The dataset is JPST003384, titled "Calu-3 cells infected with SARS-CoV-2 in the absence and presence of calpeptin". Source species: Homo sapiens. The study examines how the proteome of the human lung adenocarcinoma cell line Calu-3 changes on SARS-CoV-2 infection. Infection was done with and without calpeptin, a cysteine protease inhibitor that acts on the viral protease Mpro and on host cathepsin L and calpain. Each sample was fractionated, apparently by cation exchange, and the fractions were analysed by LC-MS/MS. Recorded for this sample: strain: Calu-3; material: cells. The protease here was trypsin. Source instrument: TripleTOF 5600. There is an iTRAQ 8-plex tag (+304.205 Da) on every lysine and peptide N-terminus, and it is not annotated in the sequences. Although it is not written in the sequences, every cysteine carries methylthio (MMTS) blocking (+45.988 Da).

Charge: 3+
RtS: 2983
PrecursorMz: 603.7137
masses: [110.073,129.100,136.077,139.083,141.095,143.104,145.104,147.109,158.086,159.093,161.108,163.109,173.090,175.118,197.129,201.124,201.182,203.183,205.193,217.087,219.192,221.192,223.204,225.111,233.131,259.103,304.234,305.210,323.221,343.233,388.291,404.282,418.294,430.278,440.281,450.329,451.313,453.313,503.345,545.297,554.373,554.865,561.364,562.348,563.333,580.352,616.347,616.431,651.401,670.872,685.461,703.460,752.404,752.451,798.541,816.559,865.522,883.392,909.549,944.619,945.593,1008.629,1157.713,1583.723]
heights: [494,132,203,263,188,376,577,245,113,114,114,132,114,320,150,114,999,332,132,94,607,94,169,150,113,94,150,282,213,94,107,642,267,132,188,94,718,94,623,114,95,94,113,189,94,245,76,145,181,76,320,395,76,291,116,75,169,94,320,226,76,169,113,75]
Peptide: VVISLQLTAEK
Estimated confidence: 0.99
Lower-ranked matches: none
Molecular formula: C68[13C]14H145N19[15N]2O23
Matched intensity: 34%
Source protein: Peroxiredoxin-6 (PRDX6, P30041)
Protein positions: 163-173
Stretches of unproven order: none
Peak assignments: 305.210 (tag ion), 404.282 (b1), 451.313 (y1), 503.345 (b2), 562.348 (y2-H2O), 563.333 (y2-NH3), 580.352 (y2), 616.431 (b3), 651.401 (y3), 685.461 (b4-H2O), 703.460 (b4), 752.451 (y4), 798.541 (b5-H2O), 816.559 (b5), 865.522 (y5), 944.619 (b6)